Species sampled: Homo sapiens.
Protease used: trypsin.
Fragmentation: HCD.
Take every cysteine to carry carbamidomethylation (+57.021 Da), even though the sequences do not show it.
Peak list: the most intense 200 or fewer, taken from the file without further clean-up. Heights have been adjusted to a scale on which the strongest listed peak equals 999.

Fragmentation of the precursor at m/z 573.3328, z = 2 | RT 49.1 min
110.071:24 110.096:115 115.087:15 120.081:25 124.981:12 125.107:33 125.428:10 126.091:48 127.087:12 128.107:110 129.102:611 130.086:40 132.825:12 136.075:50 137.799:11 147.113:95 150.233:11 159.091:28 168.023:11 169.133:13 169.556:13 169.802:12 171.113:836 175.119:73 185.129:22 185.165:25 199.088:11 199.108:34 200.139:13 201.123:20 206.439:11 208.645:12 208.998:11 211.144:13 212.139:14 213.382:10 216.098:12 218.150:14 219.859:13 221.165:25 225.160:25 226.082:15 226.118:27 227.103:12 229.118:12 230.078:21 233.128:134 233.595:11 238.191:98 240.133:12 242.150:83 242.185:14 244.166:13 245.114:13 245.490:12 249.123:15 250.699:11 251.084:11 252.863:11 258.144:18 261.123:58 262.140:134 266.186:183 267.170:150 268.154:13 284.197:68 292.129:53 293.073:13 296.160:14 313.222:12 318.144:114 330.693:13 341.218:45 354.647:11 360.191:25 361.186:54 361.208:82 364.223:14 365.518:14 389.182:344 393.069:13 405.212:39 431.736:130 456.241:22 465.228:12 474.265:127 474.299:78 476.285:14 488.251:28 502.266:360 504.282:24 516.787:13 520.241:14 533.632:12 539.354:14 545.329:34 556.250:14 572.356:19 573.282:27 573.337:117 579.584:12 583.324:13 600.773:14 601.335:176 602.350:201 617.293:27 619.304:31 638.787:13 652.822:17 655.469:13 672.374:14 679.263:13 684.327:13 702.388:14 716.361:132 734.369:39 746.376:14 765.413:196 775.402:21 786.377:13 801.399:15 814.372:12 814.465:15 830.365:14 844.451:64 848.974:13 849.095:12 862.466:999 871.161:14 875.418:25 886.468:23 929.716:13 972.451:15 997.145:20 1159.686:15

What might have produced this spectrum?
#1 [Acetyl]-LKPYGALVDK (secure, 99%)

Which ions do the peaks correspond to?
y1: 147.113
y2: 262.140
y3: 361.208
y5: 545.329
y6: 602.350
y7: 765.413
y8: 862.466
y8^2+: 431.736
b2: 284.197
b5: 601.335
b6: 672.374
y1-H2O: 129.102
y1-NH3: 130.086
y2-NH3: 245.114
y8-H2O: 844.451
b2-H2O: 266.186
b2-NH3: 267.170
b3-NH3: 364.223
b5-H2O: 583.324
a1: 128.107
a5: 573.337
internal GAL: 242.150
internal YGA: 292.129
internal PYG: 318.144
internal GALV: 341.218
internal PYGA: 389.182
internal YGAL: 405.212
internal PYGAL: 502.266
Y immonium: 136.075

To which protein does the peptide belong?
Collagen alpha-1(VI) chain (COL6A1, P12109), residues 52 to 61.

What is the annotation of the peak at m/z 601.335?
m/z 601.335 corresponds to b5, i.e. the first 5 residues (LKPYG), charge 1+.

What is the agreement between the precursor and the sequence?
That is an error of +1.6 ppm, since the calculated m/z is 573.3319.

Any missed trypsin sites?
Zero.